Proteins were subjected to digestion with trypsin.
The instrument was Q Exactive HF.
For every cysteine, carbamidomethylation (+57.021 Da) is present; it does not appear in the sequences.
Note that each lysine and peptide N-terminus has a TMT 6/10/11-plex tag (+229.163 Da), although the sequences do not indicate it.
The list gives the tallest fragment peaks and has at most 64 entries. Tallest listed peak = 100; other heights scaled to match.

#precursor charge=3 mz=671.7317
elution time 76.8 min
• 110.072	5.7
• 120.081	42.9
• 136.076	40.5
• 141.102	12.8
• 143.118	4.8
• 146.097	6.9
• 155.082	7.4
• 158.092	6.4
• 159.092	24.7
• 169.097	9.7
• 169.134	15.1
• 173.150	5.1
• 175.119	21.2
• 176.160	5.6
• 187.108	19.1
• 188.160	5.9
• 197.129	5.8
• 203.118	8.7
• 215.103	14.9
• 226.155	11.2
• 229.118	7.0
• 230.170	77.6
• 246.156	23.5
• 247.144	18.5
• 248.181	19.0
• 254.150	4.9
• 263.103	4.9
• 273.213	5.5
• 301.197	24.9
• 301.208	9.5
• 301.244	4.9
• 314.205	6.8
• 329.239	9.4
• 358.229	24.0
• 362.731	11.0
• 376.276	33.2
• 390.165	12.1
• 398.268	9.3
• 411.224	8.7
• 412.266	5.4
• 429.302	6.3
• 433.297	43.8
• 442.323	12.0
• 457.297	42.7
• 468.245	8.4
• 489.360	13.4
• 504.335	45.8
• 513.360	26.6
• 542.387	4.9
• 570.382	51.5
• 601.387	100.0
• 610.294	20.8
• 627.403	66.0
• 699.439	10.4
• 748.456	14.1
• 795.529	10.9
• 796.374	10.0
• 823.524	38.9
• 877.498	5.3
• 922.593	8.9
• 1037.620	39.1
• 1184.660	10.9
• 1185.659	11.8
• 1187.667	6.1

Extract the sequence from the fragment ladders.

The precursor at m/z 671.7317, charge 3+, has a neutral mass of 2012.173 Da.

Take water plus a proton (19.018) as the start and read the y series from the C-terminus:
y1 376.276: +357.258 = K(+229.16)
y2 433.297: +57.021 = G
y3 504.335: +71.038 = A
y4 601.387: +97.052 = P
y5 748.456: +147.069 = F
y6 877.498: +129.042 = E
MH+ minus the last y ion: 1135.68 = an unresolved gap

Series: b; read from: N-terminus; start: a proton (1.007):
b1 358.229: +357.222 = Q with the terminal +229.16
b2 457.297: +99.068 = V
b3 570.382: +113.085 = L/I
b4 627.403: +57.021 = G
b6 823.524: +196.121 = possibly P + V (order not shown)
b7 922.593: +99.069 = V
b8 1037.620: +115.027 = D

Given the precursor mass, the b ion at 1037.620 and the y ion at 877.498 break bonds that are 99.07 apart: V

Sequence with mass gaps: QVLG[196.121 Da]VDVEFPAGK. L stands for leucine or isoleucine, which have the same mass.

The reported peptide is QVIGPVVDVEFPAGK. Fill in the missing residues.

PV accounts for the 196.121 gap (calc. 196.121).
Total: 2012.171 Da calculated, 2012.173 Da from the precursor.

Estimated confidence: 99%
Peak annotations:
120.081 → Imm-F
141.102 → int. PA-CO
155.082 → int. GP
169.097 → int. PA
169.134 → int. PV-CO
187.108 → int. VD-CO
197.129 → int. PV
215.103 → int. VD
229.118 → int. VE
230.170 → whole tag
254.150 → int. GPV
301.197 → y4^2
358.229 → b1
376.276 → y1
411.224 → int. PVVD
429.302 → a2
433.297 → y2
457.297 → b2
504.335 → y3
542.387 → a3
570.382 → b3
601.387 → y4
627.403 → b4
748.456 → y5
795.529 → a6
823.524 → b6
877.498 → y6
922.593 → b7
1037.620 → b8
Probably co-isolated: VIAWYDNEWGYSQR (3+, m/z 672.67): y1 175.119, b2 442.323, b3 513.360, y5 610.294, b4 699.439, y6 796.374